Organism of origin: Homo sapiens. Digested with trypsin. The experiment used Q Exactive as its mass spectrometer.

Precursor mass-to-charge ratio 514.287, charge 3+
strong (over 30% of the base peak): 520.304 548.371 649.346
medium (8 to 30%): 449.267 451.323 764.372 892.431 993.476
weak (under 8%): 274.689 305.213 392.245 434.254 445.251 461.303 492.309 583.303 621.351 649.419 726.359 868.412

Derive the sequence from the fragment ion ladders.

The precursor at m/z 514.287 with charge 3+ has a neutral mass of 1539.839 Da.

y-ion series, C-terminus onward, starting at 19.018 (water plus a proton):
y1 451.323: +432.305 = K(+304.21)
y2 548.371: +97.048 = P
y3 649.419: +101.048 = T
From the last y ion to the whole peptide (MH+): 891.43 = an unread stretch

The b ladder begins at 1.007 (a proton) and is read from the N-terminus:
b1 392.245: +391.238 = S with the terminal +304.21
b2 449.267: +57.022 = G
b3 520.304: +71.037 = A
b4 649.346: +129.042 = E
b5 764.372: +115.026 = D
b6 892.431: +128.059 = Q
b7 993.476: +101.045 = T
Taking water and the last b ion from MH+ leaves 529.36 = perhaps K(+304.21) + P (order unknown)

It matches [TMTpro]-SGAEDQTPK[TMTpro], which is 1539.839 Da by calculation.

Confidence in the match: 99%
Fragment annotation: 548.371 [y2], 649.346 [b4], 520.304 [b3], 764.372 [b5], 451.323 [y1], 892.431 [b6], 449.267 [b2], 993.476 [b7], 274.689 [y2^2], 305.213 [whole tag], 649.419 [y3], 392.245 [b1], 492.309 [a3], 621.351 [a4]